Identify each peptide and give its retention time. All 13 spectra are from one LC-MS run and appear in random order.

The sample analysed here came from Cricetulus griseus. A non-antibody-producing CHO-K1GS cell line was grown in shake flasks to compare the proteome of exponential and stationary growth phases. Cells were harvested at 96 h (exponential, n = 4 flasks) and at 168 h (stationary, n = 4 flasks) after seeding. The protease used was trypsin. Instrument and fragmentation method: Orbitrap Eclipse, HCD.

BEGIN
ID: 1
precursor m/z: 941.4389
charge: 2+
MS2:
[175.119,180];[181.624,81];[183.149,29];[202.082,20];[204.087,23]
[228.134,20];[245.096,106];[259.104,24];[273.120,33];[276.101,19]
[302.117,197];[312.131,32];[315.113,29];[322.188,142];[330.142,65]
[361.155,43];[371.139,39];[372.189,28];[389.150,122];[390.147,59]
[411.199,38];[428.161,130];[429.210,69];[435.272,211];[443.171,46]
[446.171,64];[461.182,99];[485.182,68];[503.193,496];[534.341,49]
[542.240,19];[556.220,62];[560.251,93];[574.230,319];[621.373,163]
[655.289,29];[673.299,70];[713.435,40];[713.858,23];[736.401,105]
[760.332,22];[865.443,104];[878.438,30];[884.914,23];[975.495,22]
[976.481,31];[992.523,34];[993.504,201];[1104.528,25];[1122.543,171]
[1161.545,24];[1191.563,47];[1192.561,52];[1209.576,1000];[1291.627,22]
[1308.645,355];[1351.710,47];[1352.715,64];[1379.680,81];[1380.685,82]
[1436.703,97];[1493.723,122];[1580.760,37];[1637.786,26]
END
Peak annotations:
- 175.119: y1
- 202.082: internal GSG
- 228.134: internal GAV
- 245.096: b2
- 259.104: internal GSGG
- 273.120: internal SGGA
- 276.101: internal MGS
- 302.117: b3
- 322.188: y2
- 361.155: a4
- 371.139: b4-H2O
- 389.150: b4
- 428.161: b5-H2O
- 435.272: y3
- 446.171: b5
- 485.182: b6-H2O
- 503.193: b6
- 534.341: y4
- 556.220: b7-H2O
- 574.230: b7
- 621.373: y5
- 655.289: b8-H2O
- 673.299: b8
- 736.401: y6
- 760.332: b9
- 865.443: y7
- 884.914: y17++
- 975.495: y8-H2O
- 976.481: y8-NH3
- 993.504: y8
- 1104.528: y9-H2O
- 1122.543: y9
- 1191.563: y10-H2O
- 1192.561: y10-NH3
- 1209.576: y10
- 1291.627: y11-NH3
- 1308.645: y11
- 1379.680: y12
- 1380.685: y12 isotope
- 1436.703: y13
- 1493.723: y14
- 1580.760: y15
- 1637.786: y16
Peptide matches:
1) [+42.0106]-AMGSGGAVSEQEDSVLFR, probability 99%
tR = 88.3 min

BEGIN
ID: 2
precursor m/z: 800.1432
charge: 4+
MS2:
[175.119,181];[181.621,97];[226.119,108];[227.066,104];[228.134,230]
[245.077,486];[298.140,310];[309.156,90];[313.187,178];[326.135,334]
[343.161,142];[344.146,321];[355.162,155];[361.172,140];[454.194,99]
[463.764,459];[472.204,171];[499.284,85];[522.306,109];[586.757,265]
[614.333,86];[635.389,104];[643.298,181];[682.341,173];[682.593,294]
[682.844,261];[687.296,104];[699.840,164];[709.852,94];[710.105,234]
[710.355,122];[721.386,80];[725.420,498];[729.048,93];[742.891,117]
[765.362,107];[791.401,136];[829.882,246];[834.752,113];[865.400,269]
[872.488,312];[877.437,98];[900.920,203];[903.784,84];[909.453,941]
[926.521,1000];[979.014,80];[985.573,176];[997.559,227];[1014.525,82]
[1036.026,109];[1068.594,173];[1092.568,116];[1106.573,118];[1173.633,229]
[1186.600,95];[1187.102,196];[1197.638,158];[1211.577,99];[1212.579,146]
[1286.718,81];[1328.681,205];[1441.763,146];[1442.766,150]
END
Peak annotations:
- 175.119: y1
- 226.119: internal QP
- 227.066: b2-H2O
- 228.134: internal VQ
- 245.077: b2
- 326.135: b3-H2O
- 343.161: internal DVQ
- 344.146: b3
- 355.162: internal PGAE
- 454.194: b4-H2O
- 463.764: y8++
- 472.204: b4
- 499.284: y9++
- 522.306: y4
- 635.389: y5
- 721.386: y13++
- 791.401: y21+++
- 909.453: y25+++
- 926.521: y8
- 997.559: y9
- 1036.026: y18++
- 1068.594: y10
- 1092.568: y19++
- 1186.600: y21++
- 1187.102: y21++ isotope
- 1197.638: y11
- 1328.681: y12
- 1441.763: y13
- 1442.766: y13 isotope
Peptide matches:
1) EDVQPGAEGMLDYTHILMEAAPGHLALYR, probability 99%
Probable second peptide in the scan: ALQLGMLFPPAEALK (2+), giving b3 313.187, b6 614.333, y7 725.420, y8 872.488, y9 985.573, y11 1173.633, y12 1286.718
tR = 103.7 min

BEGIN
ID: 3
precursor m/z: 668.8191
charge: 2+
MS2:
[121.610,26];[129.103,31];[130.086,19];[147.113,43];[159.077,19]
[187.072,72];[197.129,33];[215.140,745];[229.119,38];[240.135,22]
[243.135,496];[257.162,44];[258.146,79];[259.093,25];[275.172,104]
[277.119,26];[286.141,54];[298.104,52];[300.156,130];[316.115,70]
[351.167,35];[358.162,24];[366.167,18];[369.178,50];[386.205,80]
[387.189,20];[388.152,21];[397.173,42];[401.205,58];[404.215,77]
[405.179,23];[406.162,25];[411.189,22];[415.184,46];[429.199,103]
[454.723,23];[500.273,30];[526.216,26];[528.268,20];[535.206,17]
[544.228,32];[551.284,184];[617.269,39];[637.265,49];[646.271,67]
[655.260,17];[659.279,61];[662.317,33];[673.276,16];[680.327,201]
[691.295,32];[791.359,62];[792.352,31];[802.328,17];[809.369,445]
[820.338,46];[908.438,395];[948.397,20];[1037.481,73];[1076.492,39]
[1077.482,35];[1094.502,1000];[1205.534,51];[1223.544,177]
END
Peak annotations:
- 129.103: y1-H2O
- 130.086: y1-NH3
- 147.113: y1
- 159.077: internal EG-CO
- 187.072: internal EG
- 215.140: a2
- 229.119: internal EV
- 243.135: b2
- 257.162: y2-H2O
- 258.146: y2-NH3
- 259.093: internal EE
- 275.172: y2
- 277.119: internal EF
- 286.141: internal GEV
- 298.104: internal EGE-H2O
- 300.156: b3
- 316.115: internal EGE
- 358.162: internal EVE
- 386.205: y3-H2O
- 387.189: y3-NH3
- 388.152: internal EEF-H2O
- 401.205: a4
- 404.215: y3
- 405.179: internal FEQ
- 406.162: internal EEF
- 411.189: b4-H2O
- 415.184: internal EGEV
- 429.199: b4
- 454.723: y7++
- 500.273: a5
- 528.268: b5
- 535.206: internal EEFE
- 551.284: y4
- 662.317: y5-H2O
- 680.327: y5
- 791.359: y6-H2O
- 809.369: y6
- 908.438: y7
- 1037.481: y8
- 1076.492: y9-H2O
- 1077.482: y9-NH3
- 1094.502: y9
- 1205.534: y10-H2O
- 1223.544: y10
Peptide matches:
1) LEGEVEEFEQK, probability 99%
tR = 45.7 min

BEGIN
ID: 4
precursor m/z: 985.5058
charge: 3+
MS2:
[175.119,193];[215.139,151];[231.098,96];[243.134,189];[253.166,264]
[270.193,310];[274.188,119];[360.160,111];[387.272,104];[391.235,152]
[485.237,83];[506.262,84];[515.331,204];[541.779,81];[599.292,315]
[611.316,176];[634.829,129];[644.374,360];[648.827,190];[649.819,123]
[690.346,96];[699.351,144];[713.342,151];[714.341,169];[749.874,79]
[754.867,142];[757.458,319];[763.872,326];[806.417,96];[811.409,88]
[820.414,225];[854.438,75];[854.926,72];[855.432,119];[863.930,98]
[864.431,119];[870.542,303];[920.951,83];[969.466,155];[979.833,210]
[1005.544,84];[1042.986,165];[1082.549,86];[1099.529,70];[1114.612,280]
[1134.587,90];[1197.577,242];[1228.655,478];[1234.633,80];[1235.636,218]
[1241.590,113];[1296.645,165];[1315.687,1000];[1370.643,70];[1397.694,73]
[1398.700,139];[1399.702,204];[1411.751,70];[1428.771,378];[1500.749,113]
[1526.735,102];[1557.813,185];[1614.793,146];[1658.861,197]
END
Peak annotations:
- 175.119: y1
- 215.139: internal EL-CO
- 231.098: internal TE
- 243.134: internal EL
- 253.166: b2-NH3
- 270.193: b2
- 274.188: y2
- 387.272: y3
- 485.237: b8++
- 515.331: y4
- 541.779: b9++
- 599.292: b10++
- 611.316: b5
- 644.374: y5
- 648.827: b11++
- 690.346: b12-H2O++
- 699.351: b12++
- 754.867: b13-H2O++
- 757.458: y6
- 763.872: b13++
- 811.409: b14-H2O++
- 820.414: b14++
- 854.438: b7
- 854.926: b15-H2O++
- 855.432: b15-H2O++ isotope
- 863.930: b15++
- 864.431: b15++ isotope
- 870.542: y7
- 920.951: b16++
- 969.466: b8
- 979.833: p-NH3+++
- 1042.986: b18++
- 1082.549: b9
- 1099.529: b19++
- 1114.612: y9
- 1197.577: b10
- 1228.655: y10
- 1296.645: b11
- 1315.687: y11
- 1397.694: b12
- 1411.751: y12-NH3
- 1428.771: y12
- 1526.735: b13
- 1557.813: y13
- 1658.861: y14
Peptide matches:
1) LRPEDKDDLDVTELSNEDLLEQLVR, probability 99%
tR = 93.9 min

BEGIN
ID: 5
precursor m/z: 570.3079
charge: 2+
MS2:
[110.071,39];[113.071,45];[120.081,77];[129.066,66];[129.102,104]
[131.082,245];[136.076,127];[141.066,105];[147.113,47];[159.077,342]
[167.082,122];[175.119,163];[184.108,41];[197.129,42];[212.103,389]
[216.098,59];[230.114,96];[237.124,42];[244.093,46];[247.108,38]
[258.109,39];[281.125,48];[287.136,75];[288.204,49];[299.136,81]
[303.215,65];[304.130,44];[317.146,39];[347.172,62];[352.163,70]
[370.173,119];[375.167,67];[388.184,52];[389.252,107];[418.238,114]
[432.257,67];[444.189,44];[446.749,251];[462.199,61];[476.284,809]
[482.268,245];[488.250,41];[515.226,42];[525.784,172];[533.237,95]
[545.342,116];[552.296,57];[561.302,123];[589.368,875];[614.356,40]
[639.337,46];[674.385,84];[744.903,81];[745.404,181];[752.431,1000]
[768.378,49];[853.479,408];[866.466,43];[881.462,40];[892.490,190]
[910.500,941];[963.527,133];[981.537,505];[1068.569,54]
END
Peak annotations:
- 129.066: internal AG
- 131.082: a2
- 136.076: imm Y
- 141.066: b2-H2O
- 159.077: b2
- 175.119: y1
- 212.103: b3-H2O
- 216.098: internal SAG
- 230.114: b3
- 287.136: b4
- 288.204: y2
- 317.146: internal SAGT
- 370.173: b5-H2O
- 388.184: b5
- 389.252: y3
- 418.238: y7-H2O++
- 446.749: y8-H2O++
- 476.284: y4
- 482.268: y9-H2O++
- 525.784: y10-H2O++
- 533.237: b6-H2O
- 561.302: p-H2O++
- 589.368: y5
- 752.431: y6
- 853.479: y7
- 892.490: y8-H2O
- 910.500: y8
- 963.527: y9-H2O
- 981.537: y9
- 1068.569: y10
Peptide matches:
1) ASAGTYISTLR, probability 99%
tR = 46.1 min

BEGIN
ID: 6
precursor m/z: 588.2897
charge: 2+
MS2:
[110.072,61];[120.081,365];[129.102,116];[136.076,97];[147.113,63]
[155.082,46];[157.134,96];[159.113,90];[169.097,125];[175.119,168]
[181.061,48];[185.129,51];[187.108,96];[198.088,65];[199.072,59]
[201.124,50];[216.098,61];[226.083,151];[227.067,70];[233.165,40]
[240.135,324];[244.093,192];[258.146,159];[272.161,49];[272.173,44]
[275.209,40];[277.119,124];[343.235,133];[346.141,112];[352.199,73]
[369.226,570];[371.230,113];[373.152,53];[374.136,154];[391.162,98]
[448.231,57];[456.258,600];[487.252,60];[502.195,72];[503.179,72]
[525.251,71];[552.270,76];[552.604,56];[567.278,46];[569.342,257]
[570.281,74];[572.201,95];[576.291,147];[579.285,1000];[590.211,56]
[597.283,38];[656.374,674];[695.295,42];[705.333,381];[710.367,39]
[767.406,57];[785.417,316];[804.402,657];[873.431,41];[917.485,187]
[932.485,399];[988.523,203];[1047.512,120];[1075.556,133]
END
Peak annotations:
- 120.081: imm F
- 175.119: y1
- 201.124: internal SL
- 216.098: a2
- 226.083: b2-H2O
- 227.067: b2-NH3
- 244.093: b2
- 272.173: y2
- 277.119: internal FE
- 352.199: y3-NH3
- 369.226: y3
- 373.152: b3-H2O
- 374.136: b3-NH3
- 391.162: b3
- 456.258: y4
- 502.195: b4-H2O
- 503.179: b4-NH3
- 569.342: y5
- 579.285: p-H2O++
- 590.211: b5-NH3
- 656.374: y6
- 767.406: y7-H2O
- 785.417: y7
- 932.485: y8
- 1047.512: y9
Peptide matches:
1) QDFESLSPPR, probability 99%
tR = 49.6 min

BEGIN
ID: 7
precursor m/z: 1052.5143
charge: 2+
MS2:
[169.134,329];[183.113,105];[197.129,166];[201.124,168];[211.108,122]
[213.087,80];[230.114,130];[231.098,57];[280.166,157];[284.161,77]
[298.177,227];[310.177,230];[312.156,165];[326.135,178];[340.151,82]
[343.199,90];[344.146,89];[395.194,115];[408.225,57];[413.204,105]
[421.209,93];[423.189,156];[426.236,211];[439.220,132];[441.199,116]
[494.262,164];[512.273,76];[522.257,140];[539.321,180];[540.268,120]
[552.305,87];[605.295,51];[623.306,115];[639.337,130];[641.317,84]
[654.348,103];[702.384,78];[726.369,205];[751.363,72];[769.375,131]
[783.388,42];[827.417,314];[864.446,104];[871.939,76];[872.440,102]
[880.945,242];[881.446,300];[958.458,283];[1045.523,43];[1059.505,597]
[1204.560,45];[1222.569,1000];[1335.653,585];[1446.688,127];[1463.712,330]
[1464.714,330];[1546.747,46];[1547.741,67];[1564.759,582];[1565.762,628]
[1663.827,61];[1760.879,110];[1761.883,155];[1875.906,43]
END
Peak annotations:
- 169.134: internal PV-CO
- 197.129: internal PV
- 201.124: a2
- 211.108: b2-H2O
- 213.087: internal DP
- 230.114: internal TQ
- 280.166: internal PVT-H2O
- 298.177: internal PVT
- 310.177: y2
- 312.156: internal VDP
- 326.135: b3-H2O
- 343.199: internal TQL
- 344.146: b3
- 413.204: a4
- 421.209: y3-H2O
- 423.189: b4-H2O
- 426.236: internal PVTQ
- 439.220: y3
- 441.199: b4
- 512.273: a5
- 522.257: b5-H2O
- 539.321: internal PVTQL
- 540.268: b5
- 552.305: y4
- 623.306: b6-H2O
- 639.337: y5
- 641.317: b6
- 702.384: internal PVTQLY
- 726.369: y6
- 751.363: b7-H2O
- 769.375: b7
- 827.417: y7
- 864.446: b8-H2O
- 871.939: y15-H2O++
- 872.440: y15-H2O++ isotope
- 880.945: y15++
- 881.446: y15++ isotope
- 958.458: y8
- 1045.523: b9
- 1059.505: y9
- 1204.560: y10-H2O
- 1222.569: y10
- 1335.653: y11
- 1446.688: y12-NH3
- 1463.712: y12
- 1464.714: y12 isotope
- 1546.747: y13-H2O
- 1547.741: y13-NH3
- 1564.759: y13
- 1565.762: y13 isotope
- 1663.827: y14
- 1760.879: y15
- 1761.883: y15 isotope
- 1875.906: y16
Peptide matches:
1) EVDPVTQLYTMTSSLEYK, probability 99%
tR = 106.9 min

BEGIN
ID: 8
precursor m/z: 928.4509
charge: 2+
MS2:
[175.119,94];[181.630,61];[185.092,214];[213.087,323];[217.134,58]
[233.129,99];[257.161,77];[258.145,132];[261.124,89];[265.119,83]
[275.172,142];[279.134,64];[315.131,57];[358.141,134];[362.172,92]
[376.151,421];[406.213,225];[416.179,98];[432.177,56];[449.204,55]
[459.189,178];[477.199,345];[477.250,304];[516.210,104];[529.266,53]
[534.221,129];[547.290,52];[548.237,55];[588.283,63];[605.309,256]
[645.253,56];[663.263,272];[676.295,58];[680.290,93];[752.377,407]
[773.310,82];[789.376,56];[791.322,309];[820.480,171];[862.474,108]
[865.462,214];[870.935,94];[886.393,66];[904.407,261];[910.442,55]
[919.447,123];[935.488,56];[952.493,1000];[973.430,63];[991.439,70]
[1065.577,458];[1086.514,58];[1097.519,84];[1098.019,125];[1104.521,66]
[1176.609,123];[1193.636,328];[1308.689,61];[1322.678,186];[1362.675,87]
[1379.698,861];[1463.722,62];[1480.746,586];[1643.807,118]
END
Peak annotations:
- 185.092: a2
- 213.087: b2
- 233.129: internal PY-CO
- 257.161: y2-H2O
- 258.145: y2-NH3
- 261.124: internal PY
- 265.119: internal YT
- 275.172: y2
- 315.131: internal GEQ
- 358.141: b3-H2O
- 362.172: internal PYT
- 376.151: b3
- 406.213: y3
- 416.179: internal TGEQ
- 449.204: a4
- 459.189: b4-H2O
- 477.199: b4
- 477.250: y4
- 516.210: b5-H2O
- 534.221: b5
- 548.237: internal PYTGE
- 588.283: y5-NH3
- 605.309: y5
- 645.253: b6-H2O
- 663.263: b6
- 676.295: internal PYTGEQ
- 752.377: y6
- 773.310: b7-H2O
- 791.322: b7
- 865.462: y7
- 870.935: y15++
- 886.393: b8-H2O
- 904.407: b8
- 919.447: p-H2O++
- 952.493: y8
- 973.430: b9-H2O
- 991.439: b9
- 1065.577: y9
- 1086.514: b10-H2O
- 1104.521: b10
- 1176.609: y10-NH3
- 1193.636: y10
- 1322.678: y11
- 1362.675: y12-NH3
- 1379.698: y12
- 1463.722: y13-NH3
- 1480.746: y13
- 1643.807: y14
Peptide matches:
1) DPYTGEQISLFQAMQK, probability 99%
tR = 88.9 min

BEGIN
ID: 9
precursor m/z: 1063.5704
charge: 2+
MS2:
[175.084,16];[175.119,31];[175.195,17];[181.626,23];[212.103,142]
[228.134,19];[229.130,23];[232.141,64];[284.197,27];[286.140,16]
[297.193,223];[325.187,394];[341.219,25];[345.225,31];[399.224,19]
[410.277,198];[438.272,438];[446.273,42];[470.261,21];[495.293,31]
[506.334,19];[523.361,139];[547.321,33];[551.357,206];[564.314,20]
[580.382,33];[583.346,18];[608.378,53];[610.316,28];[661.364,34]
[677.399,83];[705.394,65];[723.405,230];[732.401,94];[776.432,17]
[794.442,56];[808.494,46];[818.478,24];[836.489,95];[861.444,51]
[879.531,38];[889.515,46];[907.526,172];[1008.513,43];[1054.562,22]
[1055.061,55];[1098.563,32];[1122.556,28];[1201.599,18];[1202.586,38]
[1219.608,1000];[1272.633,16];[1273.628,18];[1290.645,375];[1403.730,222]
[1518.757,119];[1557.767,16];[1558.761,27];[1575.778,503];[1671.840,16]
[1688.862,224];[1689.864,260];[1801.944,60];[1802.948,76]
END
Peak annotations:
- 175.119: y1
- 212.103: b3
- 228.134: internal GGL
- 232.141: y2
- 284.197: internal GLL
- 286.140: internal LGD
- 297.193: a4
- 325.187: b4
- 341.219: internal GGLL
- 345.225: y3
- 399.224: internal LLGD
- 410.277: a5
- 438.272: b5
- 446.273: y4
- 523.361: a6
- 547.321: y5
- 551.357: b6
- 580.382: a7
- 608.378: b7
- 661.364: y6
- 705.394: b8-H2O
- 723.405: b8
- 732.401: y7
- 808.494: a9
- 818.478: b9-H2O
- 836.489: b9
- 861.444: y8
- 879.531: a10
- 889.515: b10-H2O
- 907.526: b10
- 1008.513: y9
- 1054.562: p-H2O++
- 1055.061: p-NH3++
- 1122.556: y10
- 1201.599: y11-H2O
- 1202.586: y11-NH3
- 1219.608: y11
- 1272.633: y12-H2O
- 1273.628: y12-NH3
- 1290.645: y12
- 1403.730: y13
- 1518.757: y14
- 1557.767: y15-H2O
- 1558.761: y15-NH3
- 1575.778: y15
- 1671.840: y16-NH3
- 1688.862: y16
- 1689.864: y16 isotope
- 1801.944: y17
- 1802.948: y17 isotope
Peptide matches:
1) PGGLLLGDLAPNFEANTTIGR, probability 99%
tR = 100.7 min

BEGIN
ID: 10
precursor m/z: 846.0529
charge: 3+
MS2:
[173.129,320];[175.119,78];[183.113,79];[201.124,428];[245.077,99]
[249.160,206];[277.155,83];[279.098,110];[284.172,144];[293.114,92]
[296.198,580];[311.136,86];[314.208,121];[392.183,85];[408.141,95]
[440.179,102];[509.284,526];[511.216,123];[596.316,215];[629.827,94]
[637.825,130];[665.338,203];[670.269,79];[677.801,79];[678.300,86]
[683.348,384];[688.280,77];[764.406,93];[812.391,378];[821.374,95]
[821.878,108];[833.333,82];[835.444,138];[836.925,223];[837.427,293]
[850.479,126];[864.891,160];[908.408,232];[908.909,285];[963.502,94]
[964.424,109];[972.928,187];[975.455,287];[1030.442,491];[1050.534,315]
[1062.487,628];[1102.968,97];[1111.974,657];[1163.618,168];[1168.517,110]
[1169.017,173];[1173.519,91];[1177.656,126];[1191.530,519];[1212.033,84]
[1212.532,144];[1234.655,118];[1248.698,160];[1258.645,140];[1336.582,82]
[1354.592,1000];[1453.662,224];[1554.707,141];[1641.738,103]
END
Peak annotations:
- 173.129: a2
- 183.113: b2-H2O
- 201.124: b2
- 245.077: internal DE
- 249.160: internal IY-CO
- 277.155: internal IY
- 279.098: internal YD
- 284.172: y2
- 293.114: internal YE
- 296.198: b3-H2O
- 314.208: b3
- 392.183: internal IYD
- 408.141: internal YDE
- 509.284: y4
- 596.316: y5
- 665.338: y6-H2O
- 677.801: y11++
- 678.300: y11++ isotope
- 683.348: y6
- 812.391: y7
- 821.374: y14++
- 821.878: y14++ isotope
- 864.891: y15++
- 908.408: y16++
- 908.909: y16++ isotope
- 964.424: b9-H2O
- 972.928: y17++
- 975.455: y8
- 1030.442: y18++
- 1062.487: y9
- 1102.968: y19-H2O++
- 1111.974: y19++
- 1168.517: y20++
- 1169.017: y20++ isotope
- 1173.519: y10-H2O
- 1191.530: y10
- 1212.033: y21++
- 1212.532: y21++ isotope
- 1336.582: y11-H2O
- 1354.592: y11
- 1453.662: y12
- 1554.707: y13
- 1641.738: y14
Peptide matches:
1) LSIYDESSSTVYESYESSPQHK, probability 99%
tR = 60.4 min

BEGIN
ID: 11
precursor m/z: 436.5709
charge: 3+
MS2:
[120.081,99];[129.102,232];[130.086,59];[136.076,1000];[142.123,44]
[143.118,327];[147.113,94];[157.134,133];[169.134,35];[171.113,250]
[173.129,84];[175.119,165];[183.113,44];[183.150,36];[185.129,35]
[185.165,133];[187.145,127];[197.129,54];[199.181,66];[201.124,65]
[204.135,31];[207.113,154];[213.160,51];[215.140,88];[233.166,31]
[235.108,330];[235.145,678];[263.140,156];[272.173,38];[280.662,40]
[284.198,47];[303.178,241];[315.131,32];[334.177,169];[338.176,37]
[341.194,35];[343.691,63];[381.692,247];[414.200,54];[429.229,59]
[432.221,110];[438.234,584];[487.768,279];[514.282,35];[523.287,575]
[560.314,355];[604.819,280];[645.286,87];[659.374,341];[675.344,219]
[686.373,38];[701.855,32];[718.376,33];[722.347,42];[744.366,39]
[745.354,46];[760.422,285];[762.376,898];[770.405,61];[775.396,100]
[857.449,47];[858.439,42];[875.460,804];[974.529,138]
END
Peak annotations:
- 136.076: imm Y
- 143.118: internal AV-CO
- 171.113: internal AV
- 173.129: internal LS-CO
- 175.119: y1
- 183.113: internal LS-H2O
- 185.165: internal VL-CO
- 201.124: internal LS
- 207.113: internal YA-CO
- 213.160: internal VL
- 235.108: internal YA
- 235.145: a2
- 263.140: b2
- 280.662: y4++
- 284.198: internal AVL
- 303.178: y2
- 334.177: b3
- 338.176: y5++
- 381.692: y6++
- 429.229: y7-H2O++
- 432.221: y3
- 438.234: y7++
- 487.768: y8++
- 514.282: y9-H2O++
- 523.287: y9++
- 560.314: y4
- 604.819: y10++
- 675.344: y5
- 744.366: y6-H2O
- 745.354: y6-NH3
- 762.376: y6
- 857.449: y7-H2O
- 858.439: y7-NH3
- 875.460: y7
- 974.529: y8
Peptide matches:
1) VYAVLSDKEQR, probability 99%
tR = 29.1 min

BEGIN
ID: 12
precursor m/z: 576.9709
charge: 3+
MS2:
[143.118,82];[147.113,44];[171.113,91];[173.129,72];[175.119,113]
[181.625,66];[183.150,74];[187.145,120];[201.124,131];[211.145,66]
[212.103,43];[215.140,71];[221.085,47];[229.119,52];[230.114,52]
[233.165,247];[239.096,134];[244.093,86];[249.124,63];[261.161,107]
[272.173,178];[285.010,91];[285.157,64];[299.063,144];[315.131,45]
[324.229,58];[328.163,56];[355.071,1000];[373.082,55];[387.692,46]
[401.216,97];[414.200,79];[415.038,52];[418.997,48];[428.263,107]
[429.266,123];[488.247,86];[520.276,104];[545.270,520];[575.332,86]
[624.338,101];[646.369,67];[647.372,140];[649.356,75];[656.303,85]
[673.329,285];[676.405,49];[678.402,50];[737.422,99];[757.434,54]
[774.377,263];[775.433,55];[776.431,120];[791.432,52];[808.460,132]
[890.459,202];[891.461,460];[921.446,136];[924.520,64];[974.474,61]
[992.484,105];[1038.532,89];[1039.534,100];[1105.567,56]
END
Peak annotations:
- 143.118: a2
- 171.113: b2
- 175.119: y1
- 285.157: b3
- 315.131: internal ANE
- 324.229: internal PIL
- 328.163: y6-H2O++
- 387.692: y7++
- 401.216: y3
- 414.200: b4
- 488.247: y4
- 545.270: y5
- 624.338: b6
- 649.356: y12-H2O++
- 656.303: y6-NH3
- 673.329: y6
- 737.422: b7
- 774.377: y7
- 791.432: b8-NH3
- 808.460: b8
- 921.446: y8
- 974.474: y9-H2O
- 992.484: y9
- 1105.567: y10
Peptide matches:
1) VANEPILAFTQGSPER, probability 99%
tR = 71.0 min

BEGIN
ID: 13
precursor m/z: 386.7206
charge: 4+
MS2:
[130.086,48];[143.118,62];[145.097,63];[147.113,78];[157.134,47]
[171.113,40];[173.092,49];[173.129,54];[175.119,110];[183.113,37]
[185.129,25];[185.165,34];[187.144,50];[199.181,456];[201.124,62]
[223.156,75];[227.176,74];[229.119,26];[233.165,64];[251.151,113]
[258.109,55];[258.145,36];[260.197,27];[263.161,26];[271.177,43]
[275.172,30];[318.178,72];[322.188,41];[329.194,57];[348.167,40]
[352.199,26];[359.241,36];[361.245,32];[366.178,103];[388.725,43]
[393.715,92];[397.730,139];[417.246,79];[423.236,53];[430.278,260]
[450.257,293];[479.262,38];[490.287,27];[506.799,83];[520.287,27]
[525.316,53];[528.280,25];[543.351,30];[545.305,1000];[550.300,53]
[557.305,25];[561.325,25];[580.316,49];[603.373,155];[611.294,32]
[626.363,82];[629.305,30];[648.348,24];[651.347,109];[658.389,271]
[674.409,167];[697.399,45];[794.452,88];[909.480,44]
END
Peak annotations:
- 130.086: y1-NH3
- 147.113: y1
- 173.129: a2
- 183.113: b2-H2O
- 201.124: b2
- 258.145: y2-NH3
- 263.161: y4++
- 275.172: y2
- 388.725: y7-H2O++
- 397.730: y7++
- 525.316: y4
- 580.316: y10++
- 626.363: y5
- 697.399: y6
- 794.452: y7
- 909.480: y8
Peptide matches:
1) VTAIHIDPATHLQK, probability 99%
tR = 37.3 min